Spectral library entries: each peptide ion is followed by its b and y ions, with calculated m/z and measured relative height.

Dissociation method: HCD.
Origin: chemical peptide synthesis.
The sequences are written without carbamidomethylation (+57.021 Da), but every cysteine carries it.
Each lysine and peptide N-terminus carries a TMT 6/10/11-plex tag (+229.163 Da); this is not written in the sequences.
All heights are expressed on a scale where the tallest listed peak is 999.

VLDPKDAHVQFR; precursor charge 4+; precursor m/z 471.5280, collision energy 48
175.119	420	y1
322.187	180	y2
329.239	609	b1
343.690	150	y5++
379.209	20	y6++
442.323	340	b2
450.246	430	y3
506.334	70	b5++
549.314	659	y4
557.350	999	b3
563.847	559	b6++
599.366	50	b7++
615.351	10	y8++
654.402	20	b4
663.878	20	y9++
686.373	100	y5
757.410	80	y6
872.437	30	y7

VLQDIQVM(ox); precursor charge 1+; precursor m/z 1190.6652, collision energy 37
166.053	20	y1
265.122	10	y2
329.239	300	b1
442.323	210	b2
570.381	150	b3
685.408	999	b4
798.492	220	b5
926.551	270	b6
1025.619	40	b7

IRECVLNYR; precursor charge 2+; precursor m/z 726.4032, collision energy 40
175.119	999	y1
338.182	150	y2
343.254	150	b1
394.718	120	b4++
500.794	140	b6++
557.816	260	b7++
565.309	190	y4
664.378	80	y5
824.408	120	y6
887.497	110	b5
953.451	110	y7
1000.581	130	b6
1114.624	190	b7

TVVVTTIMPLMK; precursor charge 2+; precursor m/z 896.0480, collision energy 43
331.218	829	b1
376.276	509	y1
430.286	999	b2
507.316	330	y2
529.355	879	b3
620.400	60	y3
628.423	380	b4
717.453	639	y4
729.471	190	b5
830.518	160	b6
848.494	160	y5
943.603	50	b7
961.578	30	y6
1062.625	30	y7
1074.643	30	b8
1163.673	40	y8
1262.741	10	y9

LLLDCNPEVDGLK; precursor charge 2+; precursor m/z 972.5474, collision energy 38
343.254	729	b1
376.276	519	y1
456.338	599	b2
489.360	90	y2
493.790	10	y7++
546.381	999	y3
569.422	250	b3
661.408	220	y4
684.449	519	b4
760.477	130	y5
844.480	110	b5
889.519	20	y6
958.523	200	b6
986.572	240	y7
1055.576	10	b7
1100.615	40	y8
1184.618	50	b8
1260.646	60	y9
1283.687	20	b9
1375.672	30	y10
1398.714	60	b10
1455.735	10	b11
1488.757	20	y11
1601.841	10	y12

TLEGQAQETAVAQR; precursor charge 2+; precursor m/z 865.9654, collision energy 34
175.119	729	y1
303.178	90	y2
331.218	869	b1
374.215	360	y3
444.302	450	b2
473.283	120	y4
544.320	150	y5
573.345	779	b3
630.366	230	b4
645.368	490	y6
758.425	599	b5
774.410	170	y7
829.462	490	b6
902.469	220	y8
957.520	350	b7
973.506	360	y9
1086.563	380	b8
1101.565	160	y10
1158.586	999	y11
1187.611	200	b9
1258.648	270	b10
1287.629	559	y12
1357.716	290	b11
1400.713	410	y13
1428.753	150	b12
1556.812	190	b13